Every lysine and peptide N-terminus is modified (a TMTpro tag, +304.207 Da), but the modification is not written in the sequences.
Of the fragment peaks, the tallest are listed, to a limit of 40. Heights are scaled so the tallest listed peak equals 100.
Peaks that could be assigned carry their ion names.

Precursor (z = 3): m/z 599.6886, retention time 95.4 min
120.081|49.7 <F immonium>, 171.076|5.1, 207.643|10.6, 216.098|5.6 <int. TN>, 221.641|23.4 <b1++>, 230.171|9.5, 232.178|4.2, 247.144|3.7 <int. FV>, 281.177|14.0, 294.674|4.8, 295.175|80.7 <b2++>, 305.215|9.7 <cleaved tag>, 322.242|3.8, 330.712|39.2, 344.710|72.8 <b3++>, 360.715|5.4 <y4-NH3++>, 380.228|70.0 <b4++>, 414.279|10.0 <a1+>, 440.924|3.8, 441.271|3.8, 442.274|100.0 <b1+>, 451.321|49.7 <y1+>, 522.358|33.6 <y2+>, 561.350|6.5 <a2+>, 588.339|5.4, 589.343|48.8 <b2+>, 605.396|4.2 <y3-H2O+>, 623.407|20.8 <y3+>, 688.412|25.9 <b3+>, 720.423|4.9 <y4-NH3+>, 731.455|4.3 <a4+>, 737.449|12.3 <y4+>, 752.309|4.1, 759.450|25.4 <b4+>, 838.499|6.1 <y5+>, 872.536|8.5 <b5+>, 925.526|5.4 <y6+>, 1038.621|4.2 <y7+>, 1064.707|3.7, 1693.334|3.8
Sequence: HFVALSTNTAK
Confidence: secure
Modifications: only the fixed ones | Calculated mass: 1796.0442 Da | Backbone bonds with an ion: 10 of 10 | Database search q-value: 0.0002 | Stretches of unproven order: none

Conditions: organism=Mus musculus. The sample: strain: Ts65Dn x B6C3F1 offspring; material: cerebral cortex synaptic fraction; extract: Triton-insoluble synaptic fraction. Protease: trypsin. For these measurements the instrument was Orbitrap Fusion.